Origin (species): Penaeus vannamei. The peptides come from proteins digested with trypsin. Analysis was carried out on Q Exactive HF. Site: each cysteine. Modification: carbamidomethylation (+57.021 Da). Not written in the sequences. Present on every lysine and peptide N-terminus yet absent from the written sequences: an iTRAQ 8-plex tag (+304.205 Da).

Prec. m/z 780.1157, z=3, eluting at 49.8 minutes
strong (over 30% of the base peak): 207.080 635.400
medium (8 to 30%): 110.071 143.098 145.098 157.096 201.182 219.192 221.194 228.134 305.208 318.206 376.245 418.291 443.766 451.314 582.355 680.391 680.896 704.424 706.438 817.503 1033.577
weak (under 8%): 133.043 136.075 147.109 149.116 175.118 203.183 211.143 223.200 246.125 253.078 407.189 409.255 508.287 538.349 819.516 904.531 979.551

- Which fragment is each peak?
  451.314: y1 +K, 538.349: y2 +S, 635.400: y3 +P, 318.206: y3(2+), 706.438: y4 +A, 819.516: y5 +L, 979.551: y6 +C, 376.245: b1 +A, 704.424: b4 +TIN, 817.503: b5 +L, 904.531: b6 +S, 1033.577: b7 +E, 133.043: Imm-C(cam)

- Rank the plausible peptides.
  ATINLSELNVCLAPSK
Confidence: 99%
Alternative assignments: none

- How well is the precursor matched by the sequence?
  Computed m/z 780.1135, giving +2.8 ppm error.

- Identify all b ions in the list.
  b1, b4, b5, b6 and b7.